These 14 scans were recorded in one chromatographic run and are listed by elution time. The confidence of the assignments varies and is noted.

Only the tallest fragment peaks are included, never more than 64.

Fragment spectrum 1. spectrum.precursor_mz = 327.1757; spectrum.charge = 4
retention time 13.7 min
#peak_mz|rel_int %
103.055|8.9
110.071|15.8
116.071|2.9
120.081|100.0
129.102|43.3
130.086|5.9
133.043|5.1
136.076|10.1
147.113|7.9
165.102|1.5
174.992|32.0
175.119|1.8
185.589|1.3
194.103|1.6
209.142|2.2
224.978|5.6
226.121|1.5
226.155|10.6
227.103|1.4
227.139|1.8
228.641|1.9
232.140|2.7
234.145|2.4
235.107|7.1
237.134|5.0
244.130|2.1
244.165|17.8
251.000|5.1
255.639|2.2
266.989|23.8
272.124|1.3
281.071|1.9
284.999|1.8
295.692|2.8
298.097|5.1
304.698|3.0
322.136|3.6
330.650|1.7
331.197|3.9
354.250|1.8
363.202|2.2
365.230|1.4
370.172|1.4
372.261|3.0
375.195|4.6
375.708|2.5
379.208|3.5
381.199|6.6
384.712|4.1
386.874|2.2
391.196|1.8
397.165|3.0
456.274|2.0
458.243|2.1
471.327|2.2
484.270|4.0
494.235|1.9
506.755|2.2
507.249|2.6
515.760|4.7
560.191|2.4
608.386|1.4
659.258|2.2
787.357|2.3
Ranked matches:
1. FKDFC(cam)HVKPK, confident
Modified residues: carbamidomethylation on C5
Monoisotopic mass: 1304.6700 Da
Error: +2.9 ppm
Protein match: Antithrombin-III (LOC106613587, A0A1S3T4H3)
Peptide ends: one end was not made by the enzyme
Order taken from the database: none
Peak assignments:
y1: 147.113
y2: 244.165
y3: 372.261
y4: 471.327
y5: 608.386
y5²⁺: 304.698
y6²⁺: 384.712
y7²⁺: 458.243
y8²⁺: 515.760
y9³⁺: 386.874
b3: 391.196
y1-H2O: 129.102
y1-NH3: 130.086
y2-H2O: 226.155
y2-NH3: 227.139
y3-H2O: 354.250
y8-H2O²⁺: 506.755
y8-NH3²⁺: 507.249
a3: 363.202
internal HV: 237.134
internal KD: 244.130
internal C(cam)H: 298.097
internal HVK: 365.230
internal C(cam)HV: 397.165
internal DFC(cam)H: 560.191
Imm-H: 110.071
Imm-F: 120.081
Imm-C(cam): 133.043

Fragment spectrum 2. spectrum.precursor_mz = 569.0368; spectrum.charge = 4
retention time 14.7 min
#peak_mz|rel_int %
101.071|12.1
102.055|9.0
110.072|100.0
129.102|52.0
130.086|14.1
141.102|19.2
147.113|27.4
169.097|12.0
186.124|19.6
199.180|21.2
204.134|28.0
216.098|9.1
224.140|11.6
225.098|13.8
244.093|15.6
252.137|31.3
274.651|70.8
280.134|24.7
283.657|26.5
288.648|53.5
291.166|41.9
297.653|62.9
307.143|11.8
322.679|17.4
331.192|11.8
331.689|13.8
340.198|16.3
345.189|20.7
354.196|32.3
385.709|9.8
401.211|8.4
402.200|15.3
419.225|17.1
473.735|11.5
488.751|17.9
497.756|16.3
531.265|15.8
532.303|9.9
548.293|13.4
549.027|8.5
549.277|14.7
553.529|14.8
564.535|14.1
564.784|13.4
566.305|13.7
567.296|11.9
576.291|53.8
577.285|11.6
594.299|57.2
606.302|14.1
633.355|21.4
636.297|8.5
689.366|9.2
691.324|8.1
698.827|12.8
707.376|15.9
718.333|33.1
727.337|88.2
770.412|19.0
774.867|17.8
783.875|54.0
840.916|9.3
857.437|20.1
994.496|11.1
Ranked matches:
1. EK(cam)AAHLLGGETDHSHTLQSGK, possible
2. EKAAH(cam)LLGGETDHSHTLQSGK, unlikely
3. (cam)-EKAAHLLGGETDHSHTLQSGK, unlikely
Peak assignments, taking the likeliest candidate:
y1: 147.113
y2: 204.134
y3: 291.166
y4: 419.225
y5: 532.303
y6: 633.355
y7: 770.412
y7²⁺: 385.709
y8: 857.437
y9: 994.496
y9²⁺: 497.756
y13²⁺: 698.827
y14²⁺: 727.337
y15²⁺: 783.875
y17³⁺: 606.302
b5: 594.299
b5²⁺: 297.653
b6: 707.376
b6²⁺: 354.196
y1-H2O: 129.102
y1-NH3: 130.086
y2-H2O: 186.124
y4-H2O: 401.211
y4-NH3: 402.200
y9-H2O²⁺: 488.751
y14-H2O²⁺: 718.333
y15-H2O²⁺: 774.867
b5-H2O: 576.291
b5-H2O²⁺: 288.648
b6-H2O: 689.366
b6-H2O²⁺: 345.189
a1: 102.055
a5: 566.305
precursor-H2O⁴⁺: 564.535
precursor-NH3⁴⁺: 564.784
internal QS: 216.098
internal HS: 225.098
internal GGE: 244.093
Imm-Q: 101.071
Imm-H: 110.072

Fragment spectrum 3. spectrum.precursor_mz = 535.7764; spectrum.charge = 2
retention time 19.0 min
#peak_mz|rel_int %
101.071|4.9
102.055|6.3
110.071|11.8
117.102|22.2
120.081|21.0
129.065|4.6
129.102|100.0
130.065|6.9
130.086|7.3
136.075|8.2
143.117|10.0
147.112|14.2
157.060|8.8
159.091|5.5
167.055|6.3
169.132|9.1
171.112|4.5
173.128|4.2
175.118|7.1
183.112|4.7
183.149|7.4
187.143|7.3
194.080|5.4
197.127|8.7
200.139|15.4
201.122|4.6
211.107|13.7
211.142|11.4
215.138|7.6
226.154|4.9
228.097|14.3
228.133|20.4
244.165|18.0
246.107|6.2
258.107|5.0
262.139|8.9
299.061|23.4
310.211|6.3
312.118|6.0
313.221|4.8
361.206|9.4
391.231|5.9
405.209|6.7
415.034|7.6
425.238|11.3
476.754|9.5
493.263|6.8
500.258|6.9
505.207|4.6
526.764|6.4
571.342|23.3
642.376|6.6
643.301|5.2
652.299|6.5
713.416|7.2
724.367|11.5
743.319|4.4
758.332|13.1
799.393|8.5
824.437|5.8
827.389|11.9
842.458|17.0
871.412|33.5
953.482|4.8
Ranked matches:
1. AKIDETFPK, carrying a sodium ion in place of a proton (+21.982 Da) at an undetermined site, probable
Protein match: Apolipoprotein C-I (apoc1, A0A1S3N6L4)
Peak assignments:
y1: 147.112
y2: 244.165
y3: 391.231
y5: 643.301
y6: 758.332
y7: 871.412
y8²⁺: 500.258
b2: 200.139
b3: 313.221
b7: 827.389
y1-H2O: 129.102
y1-NH3: 130.086
y2-H2O: 226.154
b2-NH3: 183.112
a7: 799.393
precursor-H2O²⁺: 526.764
Imm-F: 120.081

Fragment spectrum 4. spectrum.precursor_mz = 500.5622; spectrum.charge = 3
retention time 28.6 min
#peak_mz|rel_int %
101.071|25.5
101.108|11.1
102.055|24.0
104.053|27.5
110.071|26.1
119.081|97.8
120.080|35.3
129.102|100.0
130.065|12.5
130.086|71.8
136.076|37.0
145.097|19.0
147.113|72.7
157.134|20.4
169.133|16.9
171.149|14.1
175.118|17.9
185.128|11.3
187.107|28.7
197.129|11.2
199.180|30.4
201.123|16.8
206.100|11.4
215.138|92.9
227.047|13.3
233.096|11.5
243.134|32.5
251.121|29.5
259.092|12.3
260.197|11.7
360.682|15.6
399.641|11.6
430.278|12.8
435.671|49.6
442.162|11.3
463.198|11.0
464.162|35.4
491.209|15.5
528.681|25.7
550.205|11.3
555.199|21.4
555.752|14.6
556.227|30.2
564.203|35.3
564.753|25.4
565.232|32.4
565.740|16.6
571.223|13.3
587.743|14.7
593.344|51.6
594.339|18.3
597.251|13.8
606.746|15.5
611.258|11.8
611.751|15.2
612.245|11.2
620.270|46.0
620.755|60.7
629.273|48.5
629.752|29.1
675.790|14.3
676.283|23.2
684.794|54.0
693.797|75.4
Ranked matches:
1. IEEVSGGLGC(cam)EALK with a calcium ion in place of two protons (+37.947 Da); the site is not settled, possible
Peak assignments:
y1: 147.113
y2: 260.197
y11²⁺: 564.753
y12²⁺: 629.273
y13²⁺: 693.797
b2: 243.134
y1-H2O: 129.102
y1-NH3: 130.086
y9-NH3²⁺: 463.198
y11-H2O²⁺: 555.752
y12-H2O²⁺: 620.270
y12-NH3²⁺: 620.755
y13-H2O²⁺: 684.794
a2: 215.138
Imm-K: 101.108
Imm-E: 102.055

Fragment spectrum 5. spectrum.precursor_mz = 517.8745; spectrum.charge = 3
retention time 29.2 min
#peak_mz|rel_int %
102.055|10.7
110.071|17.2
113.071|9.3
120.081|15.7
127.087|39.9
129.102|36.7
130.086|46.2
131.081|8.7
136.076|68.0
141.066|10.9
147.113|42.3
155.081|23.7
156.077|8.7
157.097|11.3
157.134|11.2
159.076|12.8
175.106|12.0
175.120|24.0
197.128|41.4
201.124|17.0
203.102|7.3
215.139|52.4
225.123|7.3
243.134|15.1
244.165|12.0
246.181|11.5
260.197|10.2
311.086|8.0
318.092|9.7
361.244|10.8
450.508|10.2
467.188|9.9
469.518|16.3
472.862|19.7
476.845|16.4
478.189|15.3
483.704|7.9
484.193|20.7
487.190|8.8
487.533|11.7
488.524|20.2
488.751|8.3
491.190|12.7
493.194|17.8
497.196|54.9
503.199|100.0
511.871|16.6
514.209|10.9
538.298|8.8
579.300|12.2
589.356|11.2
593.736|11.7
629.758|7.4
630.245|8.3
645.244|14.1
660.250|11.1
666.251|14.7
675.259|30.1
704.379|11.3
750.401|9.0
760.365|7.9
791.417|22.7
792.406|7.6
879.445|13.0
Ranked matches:
1. TTYEC(cam)YSAYSLR, carrying a calcium ion in place of two protons (+37.947 Da) at an undetermined site, unlikely
Peak assignments:
y1: 175.120
y4: 538.298
y10²⁺: 675.259
y10³⁺: 450.508
y11³⁺: 484.193
b2: 203.102
y10-H2O²⁺: 666.251
a2: 175.106
precursor-H2O³⁺: 511.871
Imm-Y: 136.076

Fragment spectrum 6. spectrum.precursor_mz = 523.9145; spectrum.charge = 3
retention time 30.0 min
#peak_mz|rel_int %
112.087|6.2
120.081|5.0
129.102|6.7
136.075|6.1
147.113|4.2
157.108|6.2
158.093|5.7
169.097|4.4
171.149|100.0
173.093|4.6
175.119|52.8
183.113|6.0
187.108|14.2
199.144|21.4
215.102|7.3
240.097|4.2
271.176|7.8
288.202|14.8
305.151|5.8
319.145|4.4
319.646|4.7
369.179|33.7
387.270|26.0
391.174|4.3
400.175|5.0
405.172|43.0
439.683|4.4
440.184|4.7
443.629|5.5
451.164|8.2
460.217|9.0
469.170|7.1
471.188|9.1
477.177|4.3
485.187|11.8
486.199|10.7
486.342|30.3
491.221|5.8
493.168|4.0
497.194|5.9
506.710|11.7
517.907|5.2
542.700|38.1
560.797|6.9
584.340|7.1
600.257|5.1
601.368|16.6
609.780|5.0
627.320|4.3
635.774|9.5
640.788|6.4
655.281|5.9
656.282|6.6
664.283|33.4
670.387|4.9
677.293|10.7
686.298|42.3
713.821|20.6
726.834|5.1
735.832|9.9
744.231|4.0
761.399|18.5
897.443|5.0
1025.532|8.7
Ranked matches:
1. VVTAVEGDC(cam)DVVLR + a calcium ion in place of two protons (+37.947 Da) (site open), probable
Protein match: Alpha-2-HS-glycoprotein 2 (ahsg2, A0A1S3R078)
Peak assignments:
y1: 175.119
y2: 288.202
y3: 387.270
y4: 486.342
y5: 601.368
y6: 761.399
y8²⁺: 486.199
y10²⁺: 600.257
y11²⁺: 635.774
y12²⁺: 686.298
y13²⁺: 735.832
b2: 199.144
y1-H2O: 157.108
y1-NH3: 158.093
y2-NH3: 271.176
y5-NH3: 584.340
y12-H2O²⁺: 677.293
y13-H2O²⁺: 726.834
a2: 171.149
precursor-H2O³⁺: 517.907
internal TA: 173.093
internal DV-CO: 187.108
internal DV: 215.102
Imm-R-NH3: 112.087

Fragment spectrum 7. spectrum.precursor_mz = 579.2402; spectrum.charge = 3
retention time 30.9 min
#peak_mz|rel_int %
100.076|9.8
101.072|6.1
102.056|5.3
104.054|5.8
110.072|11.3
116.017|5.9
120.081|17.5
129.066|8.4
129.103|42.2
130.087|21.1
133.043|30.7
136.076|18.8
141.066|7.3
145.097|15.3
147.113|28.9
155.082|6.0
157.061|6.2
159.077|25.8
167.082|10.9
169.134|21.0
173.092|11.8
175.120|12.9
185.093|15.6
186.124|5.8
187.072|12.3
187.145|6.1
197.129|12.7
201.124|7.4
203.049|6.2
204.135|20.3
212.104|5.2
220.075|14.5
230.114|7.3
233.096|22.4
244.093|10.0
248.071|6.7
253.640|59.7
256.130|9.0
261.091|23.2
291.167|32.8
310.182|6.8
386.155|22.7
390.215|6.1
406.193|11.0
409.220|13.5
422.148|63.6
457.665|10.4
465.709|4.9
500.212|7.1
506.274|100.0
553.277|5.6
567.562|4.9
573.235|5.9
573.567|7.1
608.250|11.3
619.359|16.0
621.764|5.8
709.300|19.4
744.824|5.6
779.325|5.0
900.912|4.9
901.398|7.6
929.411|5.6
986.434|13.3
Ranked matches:
1. C(cam)SEVTLDAITSDDSGK with a potassium ion in place of a proton (+37.956 Da) (unlocalised), possible
Peak assignments:
y1: 147.113
y2: 204.135
y3: 291.167
y4: 406.193
y6: 608.250
y7: 709.300
y14²⁺: 744.824
b2: 248.071
y1-H2O: 129.103
y1-NH3: 130.087
y2-H2O: 186.124
y12-H2O²⁺: 621.764
a1: 133.043
a2: 220.075
precursor-H2O³⁺: 573.235
precursor-NH3³⁺: 573.567
Imm-E: 102.056

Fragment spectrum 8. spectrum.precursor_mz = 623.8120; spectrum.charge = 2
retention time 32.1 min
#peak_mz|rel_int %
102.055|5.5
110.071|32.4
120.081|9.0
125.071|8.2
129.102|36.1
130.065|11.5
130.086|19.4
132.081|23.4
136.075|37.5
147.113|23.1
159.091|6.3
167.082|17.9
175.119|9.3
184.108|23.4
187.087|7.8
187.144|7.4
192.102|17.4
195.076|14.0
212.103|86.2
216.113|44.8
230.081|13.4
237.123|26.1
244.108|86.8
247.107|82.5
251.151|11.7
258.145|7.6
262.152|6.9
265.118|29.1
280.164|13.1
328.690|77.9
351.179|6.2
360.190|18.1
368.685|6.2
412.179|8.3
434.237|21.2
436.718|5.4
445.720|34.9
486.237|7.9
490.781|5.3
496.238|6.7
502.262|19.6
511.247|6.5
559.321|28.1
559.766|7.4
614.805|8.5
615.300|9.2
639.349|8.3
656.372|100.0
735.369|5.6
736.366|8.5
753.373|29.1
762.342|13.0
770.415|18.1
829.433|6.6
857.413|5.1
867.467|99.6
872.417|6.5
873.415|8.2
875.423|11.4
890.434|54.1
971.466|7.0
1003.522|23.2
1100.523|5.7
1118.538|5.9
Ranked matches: unknown

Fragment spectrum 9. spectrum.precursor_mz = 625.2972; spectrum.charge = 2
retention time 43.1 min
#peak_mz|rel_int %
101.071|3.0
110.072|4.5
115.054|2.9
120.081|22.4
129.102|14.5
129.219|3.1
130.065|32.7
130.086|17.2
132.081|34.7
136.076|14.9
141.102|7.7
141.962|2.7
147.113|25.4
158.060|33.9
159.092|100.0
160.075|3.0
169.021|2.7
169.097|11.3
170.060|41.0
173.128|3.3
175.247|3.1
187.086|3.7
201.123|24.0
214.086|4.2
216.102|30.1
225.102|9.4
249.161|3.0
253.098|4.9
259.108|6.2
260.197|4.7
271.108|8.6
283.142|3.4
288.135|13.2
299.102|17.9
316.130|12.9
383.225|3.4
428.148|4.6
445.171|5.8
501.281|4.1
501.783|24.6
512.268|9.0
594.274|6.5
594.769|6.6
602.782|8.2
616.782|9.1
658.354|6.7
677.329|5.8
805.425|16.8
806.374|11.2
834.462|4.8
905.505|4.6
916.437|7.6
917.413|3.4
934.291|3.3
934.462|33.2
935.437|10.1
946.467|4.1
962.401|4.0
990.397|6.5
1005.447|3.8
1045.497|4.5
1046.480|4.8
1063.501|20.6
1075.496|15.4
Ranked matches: not identified

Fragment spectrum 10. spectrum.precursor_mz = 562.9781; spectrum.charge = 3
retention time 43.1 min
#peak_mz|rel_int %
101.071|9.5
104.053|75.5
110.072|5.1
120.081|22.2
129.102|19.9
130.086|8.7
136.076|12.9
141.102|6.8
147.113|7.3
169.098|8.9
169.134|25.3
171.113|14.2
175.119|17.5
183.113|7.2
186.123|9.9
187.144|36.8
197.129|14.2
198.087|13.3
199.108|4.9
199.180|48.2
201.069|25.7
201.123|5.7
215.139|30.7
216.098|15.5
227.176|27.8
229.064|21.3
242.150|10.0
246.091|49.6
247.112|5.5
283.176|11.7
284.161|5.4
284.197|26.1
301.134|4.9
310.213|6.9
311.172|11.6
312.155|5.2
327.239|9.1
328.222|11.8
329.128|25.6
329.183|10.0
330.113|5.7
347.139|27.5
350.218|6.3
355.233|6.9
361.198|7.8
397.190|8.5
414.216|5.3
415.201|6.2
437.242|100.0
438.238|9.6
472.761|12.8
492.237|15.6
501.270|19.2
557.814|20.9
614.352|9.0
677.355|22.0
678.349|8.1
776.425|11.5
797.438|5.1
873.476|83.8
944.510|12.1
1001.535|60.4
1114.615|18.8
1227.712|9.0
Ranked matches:
1. MNTILLGAPVK(cam)MWR, probable
Modified residues: carbamidomethylation on K11
Monoisotopic mass: 1685.9109 Da
Error: +0.9 ppm
Protein match: Protein LEG1 homolog (LOC106607754, A0A1S3S853)
Order taken from the database: M1-N2
Peak assignments:
y1: 175.119
y2: 361.198
y3: 492.237
y4: 677.355
y5: 776.425
y6: 873.476
y6²⁺: 437.242
y7: 944.510
y7²⁺: 472.761
y8: 1001.535
y8²⁺: 501.270
y9: 1114.615
y9²⁺: 557.814
y10: 1227.712
y10²⁺: 614.352
b2: 246.091
b3: 347.139
b2-NH3: 229.064
b3-H2O: 329.128
b3-NH3: 330.113
internal AP-CO: 141.102
internal AP: 169.098
internal PV-CO: 169.134
internal LG: 171.113
internal TI-CO: 187.144
internal PV: 197.129
internal NT-H2O: 198.087
internal IL-CO: 199.180
internal TI: 215.139
internal NT: 216.098
internal IL: 227.176
internal LGA: 242.150
internal LLG: 284.197
internal TIL-H2O: 310.213
internal NTI-H2O: 311.172
internal TIL: 328.222
internal NTI: 329.183
internal LLGA: 355.233
Imm-M: 104.053

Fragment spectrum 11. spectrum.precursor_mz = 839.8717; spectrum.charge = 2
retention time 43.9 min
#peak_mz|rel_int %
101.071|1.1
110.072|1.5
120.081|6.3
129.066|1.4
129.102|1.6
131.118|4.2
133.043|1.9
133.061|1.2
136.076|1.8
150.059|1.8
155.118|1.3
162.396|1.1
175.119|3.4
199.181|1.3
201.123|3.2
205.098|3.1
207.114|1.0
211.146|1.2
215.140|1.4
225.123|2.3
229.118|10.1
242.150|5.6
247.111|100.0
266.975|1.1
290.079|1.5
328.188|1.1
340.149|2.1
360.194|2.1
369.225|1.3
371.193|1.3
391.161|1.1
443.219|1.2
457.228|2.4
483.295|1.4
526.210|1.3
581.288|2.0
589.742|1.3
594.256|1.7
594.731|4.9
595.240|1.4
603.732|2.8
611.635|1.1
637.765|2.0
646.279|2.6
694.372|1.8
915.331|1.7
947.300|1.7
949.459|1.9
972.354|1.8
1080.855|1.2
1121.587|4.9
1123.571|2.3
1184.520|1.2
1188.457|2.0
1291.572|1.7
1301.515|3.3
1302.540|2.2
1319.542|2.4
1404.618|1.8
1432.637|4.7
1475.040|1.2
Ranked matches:
1. LQEC(cam)C(cam)SHGFSLIPM, confident
Modified residues: carbamidomethylation on C4 and carbamidomethylation on C5
Monoisotopic mass: 1677.7313 Da
Error: -1.5 ppm
Protein match: Complement C4 (LOC106573398, A0ABM3EVL7)
Peptide ends: one end was not made by the enzyme
Order taken from the database: L1-Q2, C4-H7, F9-S10
Peak assignments:
y1: 150.059
y2: 247.111
y3: 360.194
b2: 242.150
b3: 371.193
b7: 915.331
b8: 972.354
b10²⁺: 603.732
b11: 1319.542
b12: 1432.637
b2-NH3: 225.123
b10-H2O: 1188.457
b10-H2O²⁺: 594.731
b11-H2O: 1301.515
b11-NH3: 1302.540
internal SL: 201.123
internal GF: 205.098
internal IP: 211.146
internal EC(cam): 290.079
Imm-Q: 101.071
Imm-H: 110.072
Imm-F: 120.081
Imm-C(cam): 133.043

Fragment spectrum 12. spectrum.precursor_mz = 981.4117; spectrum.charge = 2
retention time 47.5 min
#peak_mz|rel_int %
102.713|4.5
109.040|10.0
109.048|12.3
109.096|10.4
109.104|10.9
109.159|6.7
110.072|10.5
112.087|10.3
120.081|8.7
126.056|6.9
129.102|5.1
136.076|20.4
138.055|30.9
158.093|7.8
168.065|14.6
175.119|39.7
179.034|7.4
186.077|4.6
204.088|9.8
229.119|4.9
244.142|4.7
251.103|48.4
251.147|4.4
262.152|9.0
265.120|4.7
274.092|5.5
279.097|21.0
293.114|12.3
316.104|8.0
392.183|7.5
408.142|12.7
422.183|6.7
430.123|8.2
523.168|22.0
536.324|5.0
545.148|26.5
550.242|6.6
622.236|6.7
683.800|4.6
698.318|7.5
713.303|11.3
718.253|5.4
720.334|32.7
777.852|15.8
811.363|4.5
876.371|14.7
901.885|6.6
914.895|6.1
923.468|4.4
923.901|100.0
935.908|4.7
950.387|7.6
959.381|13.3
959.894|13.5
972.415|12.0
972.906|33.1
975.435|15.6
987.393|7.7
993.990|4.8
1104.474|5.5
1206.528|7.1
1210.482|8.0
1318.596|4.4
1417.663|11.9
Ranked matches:
1. DYEDVITEVYYQC(cam)SR, carrying a sodium ion in place of a proton (+21.982 Da) at an undetermined site, probable
Protein match: Complement factor H (LOC106595673, A0ABM3CBC1)
Peak assignments:
y1: 175.119
y2: 262.152
y3: 422.183
y4: 550.242
y5: 713.303
y6: 876.371
y7: 975.435
y8: 1104.474
y10: 1318.596
y11: 1417.663
y12²⁺: 777.852
y14²⁺: 923.901
b2: 279.097
b3: 408.142
b4: 545.148
b8: 987.393
y1-NH3: 158.093
y2-H2O: 244.142
y14-H2O²⁺: 914.895
a2: 251.103
precursor-H2O²⁺: 972.415
precursor-NH3²⁺: 972.906
internal EV: 229.119
internal YE-CO: 265.120
internal YE: 293.114
internal EVY: 392.183
internal YED(na): 430.123
Imm-R-NH3: 112.087
Imm-Y: 136.076

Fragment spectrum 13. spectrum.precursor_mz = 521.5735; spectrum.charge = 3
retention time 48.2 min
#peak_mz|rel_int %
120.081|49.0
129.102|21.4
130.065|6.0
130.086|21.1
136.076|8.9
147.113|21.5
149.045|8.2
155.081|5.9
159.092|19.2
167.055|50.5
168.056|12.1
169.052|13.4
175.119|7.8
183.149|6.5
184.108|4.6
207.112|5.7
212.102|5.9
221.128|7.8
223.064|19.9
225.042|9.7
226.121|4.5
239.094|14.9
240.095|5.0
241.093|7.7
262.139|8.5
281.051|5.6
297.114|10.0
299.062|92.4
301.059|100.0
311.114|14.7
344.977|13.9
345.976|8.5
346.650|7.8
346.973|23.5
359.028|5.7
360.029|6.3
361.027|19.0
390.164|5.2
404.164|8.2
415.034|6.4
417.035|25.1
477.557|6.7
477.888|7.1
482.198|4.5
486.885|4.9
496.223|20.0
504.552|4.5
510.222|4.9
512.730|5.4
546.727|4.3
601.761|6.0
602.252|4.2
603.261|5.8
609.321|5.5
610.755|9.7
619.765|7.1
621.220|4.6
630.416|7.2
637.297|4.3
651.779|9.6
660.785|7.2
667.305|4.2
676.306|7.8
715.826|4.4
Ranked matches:
1. NPLEEVSFISFDK with a calcium ion in place of two protons (+37.947 Da) (unlocalised), likely
Peak assignments:
y1: 147.113
y2: 262.139
y5: 609.321
y10²⁺: 619.765
y11²⁺: 676.306
b2: 212.102
b5: 621.220
y1-H2O: 129.102
y1-NH3: 130.086
y10-H2O²⁺: 610.755
y11-H2O²⁺: 667.305
y12-H2O²⁺: 715.826
a2: 184.108
Imm-F: 120.081

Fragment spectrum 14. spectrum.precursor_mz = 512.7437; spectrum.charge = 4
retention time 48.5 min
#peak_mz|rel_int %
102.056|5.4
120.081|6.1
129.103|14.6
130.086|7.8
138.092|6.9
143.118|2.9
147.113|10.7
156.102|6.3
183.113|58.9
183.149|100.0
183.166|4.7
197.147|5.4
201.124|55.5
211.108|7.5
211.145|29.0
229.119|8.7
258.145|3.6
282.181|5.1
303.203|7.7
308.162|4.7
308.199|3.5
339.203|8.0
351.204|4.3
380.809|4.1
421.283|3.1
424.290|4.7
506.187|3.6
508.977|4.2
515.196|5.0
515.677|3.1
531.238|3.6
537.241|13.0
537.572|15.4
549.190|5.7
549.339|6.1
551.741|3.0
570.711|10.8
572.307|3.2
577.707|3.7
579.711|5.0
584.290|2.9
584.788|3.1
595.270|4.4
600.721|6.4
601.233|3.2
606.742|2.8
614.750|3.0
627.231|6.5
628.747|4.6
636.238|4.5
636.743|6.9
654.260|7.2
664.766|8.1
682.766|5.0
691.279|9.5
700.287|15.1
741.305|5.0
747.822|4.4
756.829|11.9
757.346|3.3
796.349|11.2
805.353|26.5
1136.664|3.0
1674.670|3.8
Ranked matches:
1. EVPLPIAGIEAGMC(cam)GPDGVK + a calcium ion in place of two protons (+37.947 Da) (site open), probable
Protein match: Hemopexin (hpxb, A0A1S3MVQ2)
Peak assignments:
y1: 147.113
y3: 303.203
y5²⁺: 258.145
y6: 572.307
y11²⁺: 579.711
y13²⁺: 664.766
y14²⁺: 700.287
y15²⁺: 756.829
y16²⁺: 805.353
b2: 229.119
y1-H2O: 129.103
y1-NH3: 130.086
y11-H2O²⁺: 570.711
y14-H2O²⁺: 691.279
y15-H2O²⁺: 747.822
y16-H2O²⁺: 796.349
b2-H2O: 211.108
b3-H2O: 308.162
a1: 102.056
a2: 201.124
internal PIA: 282.181
internal PLP: 308.199
internal PIAG: 339.203
internal PLPI: 421.283
internal PLPIAG: 549.339

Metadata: Biological source: Salmo salar. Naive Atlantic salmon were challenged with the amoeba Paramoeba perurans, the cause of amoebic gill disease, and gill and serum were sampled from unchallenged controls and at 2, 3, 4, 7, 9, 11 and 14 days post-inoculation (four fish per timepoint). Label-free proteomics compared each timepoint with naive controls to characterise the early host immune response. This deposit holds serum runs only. Experimental condition: material: blood serum. Proteolytic enzyme: trypsin. Fragmentation: HCD; instrument: Q Exactive.